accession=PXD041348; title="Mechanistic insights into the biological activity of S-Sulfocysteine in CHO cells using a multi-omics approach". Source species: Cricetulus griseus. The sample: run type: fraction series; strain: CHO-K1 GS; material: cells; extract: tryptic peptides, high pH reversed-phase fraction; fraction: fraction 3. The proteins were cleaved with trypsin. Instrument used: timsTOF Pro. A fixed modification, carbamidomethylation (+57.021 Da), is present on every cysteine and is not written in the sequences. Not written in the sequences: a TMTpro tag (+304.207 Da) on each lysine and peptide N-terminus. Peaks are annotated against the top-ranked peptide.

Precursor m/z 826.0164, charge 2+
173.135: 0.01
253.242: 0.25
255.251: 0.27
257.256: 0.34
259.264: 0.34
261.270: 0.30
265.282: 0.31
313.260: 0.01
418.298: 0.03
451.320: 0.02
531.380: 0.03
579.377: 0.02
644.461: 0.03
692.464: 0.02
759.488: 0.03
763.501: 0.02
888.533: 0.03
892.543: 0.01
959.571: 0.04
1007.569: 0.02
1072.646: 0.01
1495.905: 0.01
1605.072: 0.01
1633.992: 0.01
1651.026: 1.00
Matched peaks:
  451.320 y1
  579.377 y2
  692.464 y3
  763.501 y4
  892.543 y5
  1007.569 y6
  418.298 b1
  531.380 b2
  644.461 b3
  759.488 b4
  888.533 b5
  959.571 b6
  1072.646 b7
  1651.026 prec
Candidates:
  LLIDEAIQK	90%
Modifications: only the fixed ones | Calculated mass: 1650.0213 Da | Precursor error: -1.8 ppm | Intensity explained: 41% | Backbone bonds with an ion: 8 of 8 | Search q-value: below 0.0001 | Protein: Serine--tRNA ligase, cytoplasmic (SARS1, P26636) | Protein positions: 108-116 | Species: Cricetulus griseus